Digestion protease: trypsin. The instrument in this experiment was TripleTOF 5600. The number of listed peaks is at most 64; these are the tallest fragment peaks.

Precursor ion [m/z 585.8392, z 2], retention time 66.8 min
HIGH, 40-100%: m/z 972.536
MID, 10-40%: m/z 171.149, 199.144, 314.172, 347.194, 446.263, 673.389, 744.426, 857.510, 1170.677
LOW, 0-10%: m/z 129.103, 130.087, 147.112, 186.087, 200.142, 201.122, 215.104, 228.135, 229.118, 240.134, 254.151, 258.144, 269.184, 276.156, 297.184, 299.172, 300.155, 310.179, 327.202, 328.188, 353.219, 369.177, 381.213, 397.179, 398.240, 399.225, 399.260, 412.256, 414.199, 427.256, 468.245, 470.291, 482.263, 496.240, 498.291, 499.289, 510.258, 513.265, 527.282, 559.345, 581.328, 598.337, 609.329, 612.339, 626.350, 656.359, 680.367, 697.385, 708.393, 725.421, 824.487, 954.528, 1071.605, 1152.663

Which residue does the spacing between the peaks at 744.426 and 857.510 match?
The distance between the peaks is 113.084, which fits the residue mass of leucine or isoleucine (L/I), 113.084.

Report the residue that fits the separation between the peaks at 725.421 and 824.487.
Gap of 99.066 observed, consistent with residue mass 99.068 for valine (V).

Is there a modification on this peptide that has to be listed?
No, none to report.

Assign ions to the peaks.
147.112 (y1+), 276.156 (y2+), 347.194 (y3+), 446.263 (y4+), 559.345 (y5+), 673.389 (y6+), 744.426 (y7+), 857.510 (y8+), 972.536 (y9+), 1071.605 (y10+), 199.144 (b2+), 314.172 (b3+), 427.256 (b4+), 498.291 (b5+), 612.339 (b6+), 725.421 (b7+), 824.487 (b8+), 129.103 (y1-H2O+), 130.087 (y1-NH3+), 258.144 (y2-H2O+), 656.359 (y6-NH3+), 954.528 (y9-H2O+), 708.393 (b7-NH3+), 171.149 (a2+), 399.260 (a4+), 1170.677 (parent+), 186.087 (internal AN), 201.122 (internal DL-CO), 215.104 (internal VD), 228.135 (internal NL), 229.118 (internal DL), 299.172 (internal LAN), 300.155 (internal DLA), 327.202 (internal NLV), 328.188 (internal VDL), 398.240 (internal ANLV), 399.225 (internal VDLA), 412.256 (internal LANL), 414.199 (internal DLAN)

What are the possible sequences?
VVDLANLVAEK, probability 0.99

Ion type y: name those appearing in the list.
y1, y2, y3, y4, y5, y6, y7, y8, y9 and y10.

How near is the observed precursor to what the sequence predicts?
By calculation the m/z is 585.8401, which means an error of -1.5 ppm.

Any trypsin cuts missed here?
None present.

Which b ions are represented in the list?
b2, b3, b4, b5, b6, b7 and b8.